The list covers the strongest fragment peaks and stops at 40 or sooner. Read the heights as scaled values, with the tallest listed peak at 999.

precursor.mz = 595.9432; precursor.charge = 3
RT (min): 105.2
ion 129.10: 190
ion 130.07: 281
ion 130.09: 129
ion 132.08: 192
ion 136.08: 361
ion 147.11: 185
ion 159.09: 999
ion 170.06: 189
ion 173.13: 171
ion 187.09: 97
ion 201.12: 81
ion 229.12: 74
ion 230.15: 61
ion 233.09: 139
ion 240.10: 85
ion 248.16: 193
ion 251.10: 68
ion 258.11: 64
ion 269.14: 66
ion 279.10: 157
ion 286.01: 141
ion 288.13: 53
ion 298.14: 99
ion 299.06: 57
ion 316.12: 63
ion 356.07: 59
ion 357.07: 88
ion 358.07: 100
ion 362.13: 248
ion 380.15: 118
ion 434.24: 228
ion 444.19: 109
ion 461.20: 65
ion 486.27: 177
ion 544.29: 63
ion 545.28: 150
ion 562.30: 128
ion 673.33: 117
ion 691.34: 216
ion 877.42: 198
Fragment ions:
147.11 y1 +K
248.16 y2 +T
434.24 y3 +W
562.30 y4 +Q
691.34 y5 +E
877.42 y6 +W
279.10 b2 +YD
380.15 b3 +T
129.10 y1-H2O
130.09 y1-NH3
230.15 y2-H2O
544.29 y4-H2O
545.28 y4-NH3
673.33 y5-H2O
362.13 b3-H2O
461.20 b4-H2O
251.10 a2
173.13 int TV-CO
201.12 int TV
229.12 int ID
240.10 int EQ-H2O
258.11 int EQ
288.13 int WT
444.19 int WEQ
136.08 imm(Y)
159.09 imm(W)
Rank 1: YDTVIDAMWEQWTK - near certain, 99%
Mods: none; Formula: C82H116N18O25S; Theoretical neutral mass: 1784.8080 Da; Backbone bonds with an ion: 8 of 13; Organism: Priestia megaterium; Neutral mass: 1784.808 Da; Residues the ladder does not order: Y1-D2, V4-M8

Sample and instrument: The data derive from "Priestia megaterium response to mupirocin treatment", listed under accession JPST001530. Species: Priestia megaterium NBRC 15308 = ATCC 14581. Conditions of this sample: strain: NBRC 15308 (ATCC 14581). The enzyme used for digestion was trypsin. Data were collected on Q Exactive.